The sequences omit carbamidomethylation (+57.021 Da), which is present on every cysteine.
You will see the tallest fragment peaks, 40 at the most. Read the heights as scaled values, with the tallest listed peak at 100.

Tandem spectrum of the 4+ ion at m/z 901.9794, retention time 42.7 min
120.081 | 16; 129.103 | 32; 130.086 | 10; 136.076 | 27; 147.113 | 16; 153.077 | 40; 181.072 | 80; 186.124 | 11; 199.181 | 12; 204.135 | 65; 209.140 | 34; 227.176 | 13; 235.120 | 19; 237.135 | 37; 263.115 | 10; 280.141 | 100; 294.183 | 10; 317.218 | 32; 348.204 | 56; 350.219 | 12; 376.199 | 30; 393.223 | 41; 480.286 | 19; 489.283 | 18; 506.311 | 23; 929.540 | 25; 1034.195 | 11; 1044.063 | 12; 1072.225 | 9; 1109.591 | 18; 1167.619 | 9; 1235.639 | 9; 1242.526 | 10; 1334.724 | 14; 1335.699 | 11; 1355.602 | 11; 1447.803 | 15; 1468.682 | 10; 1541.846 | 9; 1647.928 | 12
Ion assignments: 147.113 y1 +K, 204.135 y2 +G, 317.218 y3 +I, 480.286 y4 +Y, 1334.724 y11, 1447.803 y12 +I, 1647.928 y14 +TV, 929.540 y16^2 +PI, 1044.063 y19^2 +GGD, 1109.591 y20^2 +M, 181.072 b1 +(carb)-H, 280.141 b2 +V, 393.223 b3 +I, 506.311 b4 +I, 129.103 y1-H2O, 130.086 y1-NH3, 186.124 y2-H2O, 153.077 a1, 199.181 int(II-CO), 227.176 int(II), 136.076 immonium Y
Possible peptides: {"(carb)-HVIILMTDGLHNMGGDPITVIDEIRDLLYIGK": "40%"}

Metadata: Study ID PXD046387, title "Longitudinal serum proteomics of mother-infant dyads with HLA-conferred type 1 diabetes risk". Derived from Homo sapiens. The sample: material: serum; clinical group: HLA-conferred type 1 diabetes risk. Digested with trypsin. Which instrument and fragmentation? Q Exactive HF and HCD.